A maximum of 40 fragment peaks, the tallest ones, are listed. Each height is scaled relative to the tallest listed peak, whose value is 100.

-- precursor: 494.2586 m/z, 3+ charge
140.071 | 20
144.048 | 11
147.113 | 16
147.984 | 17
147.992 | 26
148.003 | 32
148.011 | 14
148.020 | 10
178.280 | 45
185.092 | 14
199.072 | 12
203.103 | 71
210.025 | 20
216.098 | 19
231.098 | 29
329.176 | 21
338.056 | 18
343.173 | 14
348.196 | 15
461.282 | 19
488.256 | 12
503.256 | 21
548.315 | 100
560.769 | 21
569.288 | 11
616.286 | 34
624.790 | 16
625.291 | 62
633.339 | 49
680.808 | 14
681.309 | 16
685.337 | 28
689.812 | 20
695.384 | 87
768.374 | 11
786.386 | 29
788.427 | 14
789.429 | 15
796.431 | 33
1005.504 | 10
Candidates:
- SQNRQATFSGRTK (0.99)
Elemental formula: C60H101N23O21
Calculated monoisotopic mass: 1479.7542 Da
Bond coverage: 6 of 12
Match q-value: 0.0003
Precursor neutral mass: 1479.754 Da
Annotated peaks: y1 at 147.113, b2-NH3 at 199.072, b2 at 216.098, b6 2+ at 343.173, y6 2+ at 348.196, y4 at 461.282, prec-H2O 3+ at 488.256, y5 at 548.315, y11 2+ at 633.339, b6 at 685.337, y6 at 695.384, b7-H2O at 768.374, b7 at 786.386, y7 at 796.431

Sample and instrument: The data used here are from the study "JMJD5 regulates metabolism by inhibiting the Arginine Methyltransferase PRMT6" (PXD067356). The study covers Homo sapiens and Mus musculus. Conditions of this sample: genotype: JMJD5 wild type. Enzyme: trypsin. The measurements used Orbitrap Fusion Lumos as the mass spectrometer and HCD for fragmentation.